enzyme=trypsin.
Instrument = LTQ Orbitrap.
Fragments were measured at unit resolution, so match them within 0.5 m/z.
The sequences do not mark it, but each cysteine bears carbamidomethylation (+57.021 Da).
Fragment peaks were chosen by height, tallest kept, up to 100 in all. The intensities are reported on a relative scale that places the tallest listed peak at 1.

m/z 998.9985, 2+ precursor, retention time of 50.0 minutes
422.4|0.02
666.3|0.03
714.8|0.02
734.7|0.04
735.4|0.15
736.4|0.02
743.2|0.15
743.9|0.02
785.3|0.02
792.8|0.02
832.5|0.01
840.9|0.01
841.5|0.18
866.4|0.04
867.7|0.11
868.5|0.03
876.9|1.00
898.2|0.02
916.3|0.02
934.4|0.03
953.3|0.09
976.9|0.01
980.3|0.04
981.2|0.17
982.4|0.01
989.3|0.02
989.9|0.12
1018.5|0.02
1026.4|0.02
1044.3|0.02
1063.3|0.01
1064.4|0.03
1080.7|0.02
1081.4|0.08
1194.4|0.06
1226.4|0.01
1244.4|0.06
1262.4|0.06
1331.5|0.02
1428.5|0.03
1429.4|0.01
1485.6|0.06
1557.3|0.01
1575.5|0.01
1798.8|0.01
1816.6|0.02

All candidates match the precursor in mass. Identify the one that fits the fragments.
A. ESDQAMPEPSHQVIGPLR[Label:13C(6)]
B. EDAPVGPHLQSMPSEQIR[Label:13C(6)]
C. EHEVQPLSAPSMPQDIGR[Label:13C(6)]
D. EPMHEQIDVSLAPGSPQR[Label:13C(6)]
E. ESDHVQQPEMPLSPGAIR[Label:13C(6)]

EDAPVGPHLQSMPSEQIR[Label:13C(6)], labeled B.

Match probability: 99%
Fragment matches: 735.4 y6, 736.4 y6 isotope, 743.2 y13 2+, 841.5 y15 2+, 866.4 y7, 867.7 y16-H2O 2+, 876.9 y16 2+, 916.3 b9, 934.4 y17 2+, 953.3 y8, 989.9 precursor-H2O 2+, 1026.4 b10-H2O, 1044.3 b10, 1064.4 y9-NH3, 1081.4 y9, 1194.4 y10, 1244.4 b12-H2O, 1262.4 b12, 1485.6 y13, 1575.5 b15, 1816.6 b17